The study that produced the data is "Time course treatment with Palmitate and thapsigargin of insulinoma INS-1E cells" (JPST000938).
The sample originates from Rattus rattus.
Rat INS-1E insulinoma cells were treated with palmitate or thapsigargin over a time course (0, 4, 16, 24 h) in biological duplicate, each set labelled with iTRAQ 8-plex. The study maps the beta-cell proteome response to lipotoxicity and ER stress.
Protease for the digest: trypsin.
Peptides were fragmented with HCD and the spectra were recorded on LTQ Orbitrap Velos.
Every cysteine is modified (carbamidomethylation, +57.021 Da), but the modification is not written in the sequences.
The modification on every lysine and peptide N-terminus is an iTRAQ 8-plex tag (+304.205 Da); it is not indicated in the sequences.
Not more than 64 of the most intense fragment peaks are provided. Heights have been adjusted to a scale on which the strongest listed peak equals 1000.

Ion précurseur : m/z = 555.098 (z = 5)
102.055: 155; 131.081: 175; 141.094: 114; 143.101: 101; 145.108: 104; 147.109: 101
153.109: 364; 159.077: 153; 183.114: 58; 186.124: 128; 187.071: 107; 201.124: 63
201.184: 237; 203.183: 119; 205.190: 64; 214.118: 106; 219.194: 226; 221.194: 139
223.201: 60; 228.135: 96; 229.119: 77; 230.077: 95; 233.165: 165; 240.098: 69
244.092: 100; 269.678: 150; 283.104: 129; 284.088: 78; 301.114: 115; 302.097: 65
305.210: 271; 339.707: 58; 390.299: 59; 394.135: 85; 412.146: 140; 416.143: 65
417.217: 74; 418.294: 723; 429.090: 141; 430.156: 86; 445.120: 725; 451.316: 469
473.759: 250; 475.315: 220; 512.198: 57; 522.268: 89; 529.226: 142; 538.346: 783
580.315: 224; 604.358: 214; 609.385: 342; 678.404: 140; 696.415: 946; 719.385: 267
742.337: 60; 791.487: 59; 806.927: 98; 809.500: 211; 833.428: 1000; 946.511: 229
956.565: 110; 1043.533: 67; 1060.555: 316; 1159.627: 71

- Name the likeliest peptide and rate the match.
  * LGEDNINVVEGNEQFISASK: 0.99

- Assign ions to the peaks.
  m/z 833.428: b5+
m/z 696.415: y4+
m/z 538.346: y2+
m/z 418.294: b1+
m/z 451.316: y1+
m/z 609.385: y3+
m/z 1060.555: b7+
m/z 305.210: whole tag
m/z 719.385: b4+
m/z 946.511: b6+
m/z 475.315: b2+
m/z 604.358: b3+
m/z 809.500: y5+
m/z 131.081: internal-SA-CO
m/z 102.055: imm(E)
m/z 159.077: internal-SA
m/z 269.678: y2++
m/z 678.404: y4-H2O+
m/z 283.104: internal-EGN-H2O
m/z 186.124: internal-NV-CO
m/z 301.114: internal-EGN
m/z 956.565: y6+
m/z 187.071: internal-GE
m/z 214.118: internal-NV
m/z 244.092: internal-NE
m/z 806.927: y12++
m/z 228.135: internal-NI
m/z 230.077: internal-DN
m/z 430.156: internal-EGNE
m/z 284.088: internal-GED-H2O
m/z 229.119: internal-VE
m/z 1159.627: b8+
m/z 1043.533: b7-NH3+
m/z 416.143: internal-GEDN
m/z 302.097: internal-GED
m/z 201.124: internal-IS
m/z 390.299: a1+
m/z 791.487: y5-H2O+
m/z 339.707: y4-H2O++
m/z 183.114: internal-IS-H2O

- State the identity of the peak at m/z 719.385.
  The ion at m/z 719.385 is b4+, corresponding to the first 4 residues (LGED), charge 1+.

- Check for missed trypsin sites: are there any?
  No site was missed.

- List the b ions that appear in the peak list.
  b1, b2, b3, b4, b5, b6, b7 and b8.

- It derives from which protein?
  Serine protease 1 (PRSS1, P00760, Bos taurus), residues 73 to 92.